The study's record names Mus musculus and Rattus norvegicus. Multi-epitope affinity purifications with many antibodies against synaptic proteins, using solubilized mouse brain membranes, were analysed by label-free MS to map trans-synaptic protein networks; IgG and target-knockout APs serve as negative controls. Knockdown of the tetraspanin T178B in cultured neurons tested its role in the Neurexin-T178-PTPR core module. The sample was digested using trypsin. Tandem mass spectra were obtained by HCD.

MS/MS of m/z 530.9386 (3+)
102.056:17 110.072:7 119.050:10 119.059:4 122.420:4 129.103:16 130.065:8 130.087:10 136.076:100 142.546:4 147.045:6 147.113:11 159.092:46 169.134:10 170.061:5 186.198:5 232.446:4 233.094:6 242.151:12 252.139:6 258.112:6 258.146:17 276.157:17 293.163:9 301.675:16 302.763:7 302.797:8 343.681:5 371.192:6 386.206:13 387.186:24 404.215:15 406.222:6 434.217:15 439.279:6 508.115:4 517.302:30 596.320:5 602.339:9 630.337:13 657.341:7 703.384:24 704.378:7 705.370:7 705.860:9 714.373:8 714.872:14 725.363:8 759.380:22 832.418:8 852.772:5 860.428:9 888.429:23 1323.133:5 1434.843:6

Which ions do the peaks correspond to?
Y immonium 136.076; W immonium 159.092; y4 517.302; y3-17 387.186; y5 703.384; b7 888.429; b6 759.380; y2 276.157; E immonium 102.056; y2-18 258.146; y1-18 129.103; y3 404.215; b3 434.217; y3-18 386.206; b5 630.337; LQ internal 242.151; y1 147.113; y1-17 130.087; a7 860.428; y11-17^2 705.860; y6 832.418; y11^2 714.373; y10^2 657.341; y11-18^2 705.370; b6-18^2 371.192; QE internal 258.112; a3 406.222; y5-17^2 343.681

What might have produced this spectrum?
YNRPVEEWLQEK (firm, 99%)

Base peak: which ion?
The annotation at m/z 136.076 is Y immonium, which stands for the immonium ion of tyrosine.

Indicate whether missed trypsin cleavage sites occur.
It has none.